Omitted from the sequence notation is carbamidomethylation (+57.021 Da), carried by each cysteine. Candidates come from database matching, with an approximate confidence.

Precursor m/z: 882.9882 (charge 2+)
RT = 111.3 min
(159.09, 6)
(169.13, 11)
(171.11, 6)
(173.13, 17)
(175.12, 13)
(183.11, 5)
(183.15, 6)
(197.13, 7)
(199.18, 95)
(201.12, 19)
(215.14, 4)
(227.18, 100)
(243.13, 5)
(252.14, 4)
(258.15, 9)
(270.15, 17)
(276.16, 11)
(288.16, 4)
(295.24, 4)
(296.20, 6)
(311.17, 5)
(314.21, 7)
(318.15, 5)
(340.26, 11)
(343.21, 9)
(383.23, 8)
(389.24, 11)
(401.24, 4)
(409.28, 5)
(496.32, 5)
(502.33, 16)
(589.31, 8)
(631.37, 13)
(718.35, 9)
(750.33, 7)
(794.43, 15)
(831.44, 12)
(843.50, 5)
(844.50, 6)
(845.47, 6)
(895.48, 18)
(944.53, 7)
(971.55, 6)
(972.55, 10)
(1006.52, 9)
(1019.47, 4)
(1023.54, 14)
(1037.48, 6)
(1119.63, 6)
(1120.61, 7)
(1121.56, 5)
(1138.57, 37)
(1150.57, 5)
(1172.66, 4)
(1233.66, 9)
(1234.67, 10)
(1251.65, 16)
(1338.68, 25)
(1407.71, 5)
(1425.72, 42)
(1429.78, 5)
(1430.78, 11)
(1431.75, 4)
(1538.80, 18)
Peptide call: LLLSSLDQTYELLEK - 99%
Error: +3.5 ppm | Backbone bonds with an ion: 12 of 14 | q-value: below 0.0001 | Protein: Nuclear pore complex protein Nup205 (A0A8R2M2J1) | Residues: 779-793 | Organism: Bombyx mori | Order not shown by the fragments: E14-K15
Marked peaks: LS-CO internal 173.13, LS-H2O internal 183.11, a2 199.18, LS internal 201.12, EL-CO internal 215.14, b2 227.18, EL internal 243.13, y2-H2O 258.15, LSS-H2O internal 270.15, y2 276.16, LSS internal 288.16, LLS-H2O internal 296.20, LLS internal 314.21, b3 340.26, y3 389.24, LLSS internal 401.24, b4-H2O 409.28, b5-H2O 496.32, y4 502.33, y5 631.37, y6 794.43, y7 895.48, b9 971.55, y8-NH3 1006.52, y8 1023.54, y9 1138.57, y10 1251.65, y11 1338.68, y12-H2O 1407.71, y12 1425.72, y13 1538.80

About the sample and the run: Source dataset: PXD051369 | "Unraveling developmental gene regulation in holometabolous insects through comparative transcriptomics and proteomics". Taxon: Bombyx mori. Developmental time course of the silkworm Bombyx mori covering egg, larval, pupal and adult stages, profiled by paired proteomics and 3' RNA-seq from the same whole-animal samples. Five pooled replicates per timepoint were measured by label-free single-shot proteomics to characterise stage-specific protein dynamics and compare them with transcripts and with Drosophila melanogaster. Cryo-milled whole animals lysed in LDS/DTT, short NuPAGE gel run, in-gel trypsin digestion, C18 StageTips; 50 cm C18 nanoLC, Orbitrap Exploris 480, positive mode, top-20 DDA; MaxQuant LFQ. Sample conditions: material: whole animal; time: pupa, day 3 post-pupation; stage: pupa. The protease used was trypsin. Instrument: Orbitrap Exploris 480, HCD.